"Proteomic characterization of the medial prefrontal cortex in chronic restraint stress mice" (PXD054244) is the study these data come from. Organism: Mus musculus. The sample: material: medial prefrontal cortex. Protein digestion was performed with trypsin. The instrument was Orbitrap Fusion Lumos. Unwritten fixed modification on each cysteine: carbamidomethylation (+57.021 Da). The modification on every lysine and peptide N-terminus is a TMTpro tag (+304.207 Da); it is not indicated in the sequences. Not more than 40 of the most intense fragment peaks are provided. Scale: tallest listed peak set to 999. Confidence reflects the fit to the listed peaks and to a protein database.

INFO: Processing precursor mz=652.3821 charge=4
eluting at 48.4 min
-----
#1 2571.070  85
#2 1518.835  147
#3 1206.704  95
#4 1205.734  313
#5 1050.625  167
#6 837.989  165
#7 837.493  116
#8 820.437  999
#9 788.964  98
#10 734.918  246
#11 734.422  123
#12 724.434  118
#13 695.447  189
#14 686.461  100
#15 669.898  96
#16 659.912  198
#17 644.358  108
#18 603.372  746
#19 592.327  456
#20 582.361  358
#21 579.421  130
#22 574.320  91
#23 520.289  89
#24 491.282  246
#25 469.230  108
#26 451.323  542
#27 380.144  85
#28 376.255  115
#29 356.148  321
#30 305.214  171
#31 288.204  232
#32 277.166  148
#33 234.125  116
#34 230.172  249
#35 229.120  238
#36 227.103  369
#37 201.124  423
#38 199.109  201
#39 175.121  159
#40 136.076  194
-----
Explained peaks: 175.12 = y1; 199.11 = int(PE-CO); 201.12 = int(LD-CO); 227.10 = int(PE); 229.12 = int(LD); 305.21 = whole tag; 356.15 = int(PEE); 376.26 = b1; 469.23 = int(LPEE); 491.28 = b2; 520.29 = y4; 574.32 = b3-H2O; 592.33 = b3; 603.37 = y8(2+); 659.91 = y9(2+); 724.43 = y10(2+); 788.96 = y11(2+); 820.44 = b5; 837.49 = y12(2+); 837.99 = y12(2+) iso1; 1205.73 = y8
Proposed peptide: ADTLDLPEELPGVKPFTR
Reliability: probable
Elemental formula: C106[13C]14H194N24[15N]4O35
Calculated monoisotopic mass: 2605.4612 Da
Precursor error: +14.6 ppm
Cleavages seen: 11 of 17
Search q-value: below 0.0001
From protein: Methylmalonyl-CoA mutase, mitochondrial (Mmut, P16332)
Stretches of unproven order: L4-D5, P11-K14, P15-T17